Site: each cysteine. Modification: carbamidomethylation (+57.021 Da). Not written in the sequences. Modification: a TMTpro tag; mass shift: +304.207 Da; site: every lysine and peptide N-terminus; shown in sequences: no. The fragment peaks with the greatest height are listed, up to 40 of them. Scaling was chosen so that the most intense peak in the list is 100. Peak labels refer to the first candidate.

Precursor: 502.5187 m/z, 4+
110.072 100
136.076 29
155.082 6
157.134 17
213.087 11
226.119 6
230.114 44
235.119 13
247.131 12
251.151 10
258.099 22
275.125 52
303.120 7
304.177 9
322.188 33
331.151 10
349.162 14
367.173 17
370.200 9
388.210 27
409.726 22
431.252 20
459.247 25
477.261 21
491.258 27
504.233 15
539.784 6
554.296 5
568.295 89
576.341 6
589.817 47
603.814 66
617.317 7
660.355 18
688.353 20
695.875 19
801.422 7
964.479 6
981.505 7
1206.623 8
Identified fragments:
immonium H 110.072
b7(2+) 568.295
b8(2+) 603.814
internal-HH 275.125
y2 230.114
internal-AIH 322.188
immonium Y 136.076
internal-IHH 388.210
b5(2+) 491.258
internal-AIHH 459.247
b4(2+) 409.726
y6 688.353
b10(2+) 695.875
b9(2+) 660.355
y3 367.173
y4 504.233
y3-H2O 349.162
internal-HP 235.119
internal-HH-CO 247.131
y2-NH3 213.087
internal-IH 251.151
b8 1206.623
b5 981.505
y5 617.317
internal-PGA 226.119
internal-PG 155.082
b2 576.341
b6(2+) 539.784
b5-NH3 964.479
Peptide matches:
- RDQNYPGAIAIHHPN (99%)
Precursor error: +2.5 ppm; Cleavages seen: 11 of 14; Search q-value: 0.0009; Source protein: Protease 1 (P15636); Position in protein: 342-356; Observed mass: 2006.046 Da; Residues the ladder does not order: R1-D2, Q3-N4, P14-N15

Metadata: Organism of origin: Homo sapiens. Experimental condition: material: cells; health: childhood B cell precursor acute lymphoblastic leukemia; extract: soluble protein after heat treatment; fraction: 55. For digestion, trypsin was used. Instrument used: Q Exactive HF. Fragmentation used: HCD.